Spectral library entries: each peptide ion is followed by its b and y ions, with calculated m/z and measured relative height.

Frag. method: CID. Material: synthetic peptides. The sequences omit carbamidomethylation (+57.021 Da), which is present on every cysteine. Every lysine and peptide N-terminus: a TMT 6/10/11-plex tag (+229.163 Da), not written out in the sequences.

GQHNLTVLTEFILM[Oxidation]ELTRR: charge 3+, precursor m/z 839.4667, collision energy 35
490.28,1 = b7²⁺;546.82,1 = b8²⁺;661.87,1 = b10²⁺
735.40,2 = b11²⁺;791.94,1 = b12²⁺;818.96,100 = y13²⁺
821.43,4 = y6;1051.57,1 = y17²⁺;1171.64,2 = b18²⁺

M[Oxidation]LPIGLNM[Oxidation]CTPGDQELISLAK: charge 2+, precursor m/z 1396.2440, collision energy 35
447.31,11 = y2;490.29,11 = b2;560.40,11 = y3
647.43,67 = y4;700.43,22 = b4;760.51,22 = y5
870.53,11 = b6;873.60,22 = y6;984.57,11 = b7
1130.70,100 = y8;1131.61,78 = b8;1151.60,33 = y19²⁺
1245.73,11 = y9;1291.64,11 = b9;1302.75,11 = y10
1399.80,44 = y11;1500.85,22 = y12;1661.79,33 = b13
1921.96,11 = y15

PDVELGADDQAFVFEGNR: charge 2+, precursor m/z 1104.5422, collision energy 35
346.18,9 = y3;442.25,71 = b2;475.23,3 = y4
541.32,21 = b3;622.29,14 = y5;649.29,2 = y11²⁺
670.36,68 = b4;721.36,10 = y6;783.45,34 = b5
840.47,22 = b6;868.43,13 = y7;883.92,3 = y16²⁺
911.50,19 = b7;939.47,12 = y8;1026.53,77 = b8
1067.53,90 = y9;1141.56,100 = b9;1182.55,85 = y10
1269.62,13 = b10;1297.58,18 = y11;1340.65,17 = b11
1368.62,14 = y12;1425.64,49 = y13;1487.72,18 = b12
1538.72,35 = y14;1586.79,19 = b13;1667.77,18 = y15
1733.86,6 = b14;1766.83,43 = y16;1862.90,13 = b15
1881.86,3 = y17

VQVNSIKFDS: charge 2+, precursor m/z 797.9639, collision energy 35
329.24,8 = b1;457.30,10 = b2;556.37,5 = b3
614.39,23 = b7²⁺;670.41,5 = b4;687.93,12 = b8²⁺
725.40,17 = y4;745.44,100 = b9²⁺;757.44,4 = b5
838.49,2 = y5;870.52,5 = b6;925.52,5 = y6
1039.56,11 = y7;1138.63,7 = y8;1266.69,10 = y9

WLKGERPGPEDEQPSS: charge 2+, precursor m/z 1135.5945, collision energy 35
416.25,2 = b1;529.33,2 = b2;740.45,1 = b9²⁺
791.31,3 = y7;804.97,15 = b10²⁺;862.48,100 = b11²⁺
871.43,2 = y14²⁺;886.59,7 = b3;888.36,2 = y8
927.00,21 = b12²⁺;927.97,4 = y15²⁺;943.61,3 = b4
945.38,1 = y9;991.03,39 = b13²⁺;1039.56,3 = b14²⁺
1042.43,10 = y10;1072.66,13 = b5;1083.07,12 = b15²⁺
1198.53,9 = y11;1228.76,11 = b6;1382.83,2 = b8
1384.60,10 = y13;1608.93,1 = b10;1723.95,4 = b11
1741.86,4 = y14;1853.00,2 = b12;1854.94,4 = y15
1981.05,2 = b13

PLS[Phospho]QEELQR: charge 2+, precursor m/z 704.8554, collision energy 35
303.18,10 = y2;327.22,2 = b1;416.26,85 = y3
440.31,46 = b2;541.75,2 = y8²⁺;545.30,75 = y4
607.31,2 = b3;674.35,32 = y5;735.36,3 = b4
802.41,100 = y6;864.41,43 = b5;969.40,34 = y7
993.45,50 = b6;1082.49,24 = y8;1106.53,15 = b7
1234.59,29 = b8